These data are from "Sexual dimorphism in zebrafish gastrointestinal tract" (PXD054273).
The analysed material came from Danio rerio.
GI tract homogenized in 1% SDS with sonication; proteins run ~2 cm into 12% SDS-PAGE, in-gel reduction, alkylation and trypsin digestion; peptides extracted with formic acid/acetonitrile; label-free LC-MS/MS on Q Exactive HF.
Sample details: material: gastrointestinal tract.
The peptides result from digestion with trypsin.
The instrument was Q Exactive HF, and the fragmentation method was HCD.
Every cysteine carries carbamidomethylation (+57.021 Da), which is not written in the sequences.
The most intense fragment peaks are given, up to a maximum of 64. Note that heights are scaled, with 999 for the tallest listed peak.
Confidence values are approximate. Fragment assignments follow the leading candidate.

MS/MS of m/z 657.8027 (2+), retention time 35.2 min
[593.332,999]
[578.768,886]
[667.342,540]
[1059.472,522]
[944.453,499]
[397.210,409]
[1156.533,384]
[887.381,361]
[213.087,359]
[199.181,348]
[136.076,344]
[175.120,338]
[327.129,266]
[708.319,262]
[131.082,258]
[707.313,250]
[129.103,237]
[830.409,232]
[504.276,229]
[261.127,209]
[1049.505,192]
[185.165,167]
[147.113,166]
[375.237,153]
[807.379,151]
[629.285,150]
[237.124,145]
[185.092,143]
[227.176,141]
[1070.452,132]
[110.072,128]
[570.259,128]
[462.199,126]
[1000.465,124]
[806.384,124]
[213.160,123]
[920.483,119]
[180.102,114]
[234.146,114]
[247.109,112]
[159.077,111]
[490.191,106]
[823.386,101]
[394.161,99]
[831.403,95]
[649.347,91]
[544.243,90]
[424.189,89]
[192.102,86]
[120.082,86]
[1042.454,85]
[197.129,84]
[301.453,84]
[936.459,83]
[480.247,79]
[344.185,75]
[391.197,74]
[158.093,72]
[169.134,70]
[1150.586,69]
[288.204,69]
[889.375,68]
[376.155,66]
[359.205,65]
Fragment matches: 175.120 y1, 288.204 y2, 375.237 y3, 504.276 y4, 667.342 y5, 830.409 y6, 944.453 y7, 1059.472 y8, 1156.533 y9, 578.768 y9(2+), 159.077 b2, 158.093 y1-NH3, 1042.454 y8-NH3, 570.259 y9-NH3(2+), 131.082 a2, 327.129 internal PDN, 136.076 imm Y
Candidates:
- SAPDNYYESLR 0.99
Theoretical neutral mass: 1313.5888 Da
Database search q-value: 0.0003
Neutral mass: 1313.591 Da
Termini: one end was not made by the enzyme